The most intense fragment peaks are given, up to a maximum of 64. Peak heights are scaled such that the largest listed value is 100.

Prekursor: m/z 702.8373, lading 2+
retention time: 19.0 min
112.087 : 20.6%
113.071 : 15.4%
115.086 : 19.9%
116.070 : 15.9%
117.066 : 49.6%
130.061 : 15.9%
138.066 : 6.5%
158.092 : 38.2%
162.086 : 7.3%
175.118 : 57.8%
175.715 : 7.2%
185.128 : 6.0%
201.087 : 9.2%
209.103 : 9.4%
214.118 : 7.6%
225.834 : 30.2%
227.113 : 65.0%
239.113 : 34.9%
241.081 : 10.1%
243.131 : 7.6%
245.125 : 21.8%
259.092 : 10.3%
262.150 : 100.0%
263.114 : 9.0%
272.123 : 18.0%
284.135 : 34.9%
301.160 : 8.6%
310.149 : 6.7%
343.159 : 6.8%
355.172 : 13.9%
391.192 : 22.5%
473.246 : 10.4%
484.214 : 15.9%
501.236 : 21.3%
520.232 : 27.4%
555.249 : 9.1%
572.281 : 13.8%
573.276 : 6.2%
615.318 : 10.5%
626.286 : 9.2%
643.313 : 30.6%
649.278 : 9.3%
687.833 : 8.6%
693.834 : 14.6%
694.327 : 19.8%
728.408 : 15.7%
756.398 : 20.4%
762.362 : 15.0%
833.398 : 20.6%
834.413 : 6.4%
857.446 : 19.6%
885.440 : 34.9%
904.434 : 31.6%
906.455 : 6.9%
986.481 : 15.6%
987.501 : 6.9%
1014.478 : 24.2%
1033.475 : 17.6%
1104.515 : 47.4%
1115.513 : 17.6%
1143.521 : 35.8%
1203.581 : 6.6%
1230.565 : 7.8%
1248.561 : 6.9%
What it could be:
* (+57.02)-SRAEAALEEESR [0.75]
Measured neutral mass: 1403.660 Da
Interpreted peaks: {"112.087": "imm. R-NH3", "117.066": "a(1)", "158.092": "y(1)-NH3", "175.118": "y(1)", "185.128": "AL internal", "201.087": "AE internal", "241.081": "EE-H2O internal", "243.131": "LE internal", "245.125": "y(2)-NH3", "259.092": "EE internal", "262.150": "y(2)", "272.123": "AEA internal", "284.135": "b(2)-NH3", "301.160": "b(2)", "343.159": "AEAA internal", "355.172": "b(3)-NH3", "391.192": "y(3)", "473.246": "a(4)", "484.214": "b(4)-NH3", "501.236": "b(4)", "520.232": "y(4)", "555.249": "b(5)-NH3", "572.281": "b(5)", "615.318": "a(6)", "626.286": "b(6)-NH3", "643.313": "b(6)", "649.278": "y(5)", "693.834": "p-H2O++", "694.327": "p-NH3++", "728.408": "a(7)", "756.398": "b(7)", "762.362": "y(6)", "833.398": "y(7)", "857.446": "a(8)", "885.440": "b(8)", "904.434": "y(8)", "986.481": "a(9)", "1014.478": "b(9)", "1033.475": "y(9)", "1104.515": "y(10)", "1143.521": "b(10)", "1230.565": "b(11)"}

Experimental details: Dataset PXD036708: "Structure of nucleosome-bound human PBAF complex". Sample from Homo sapiens. Sample conditions: strain: Expi293F; material: purified recombinant PBAF complex bound to acetylated nucleosome; treatment: DSS cross-linking with ADP-BeF3. The digestion used trypsin. Peptides were fragmented with HCD and the spectra were recorded on Q Exactive.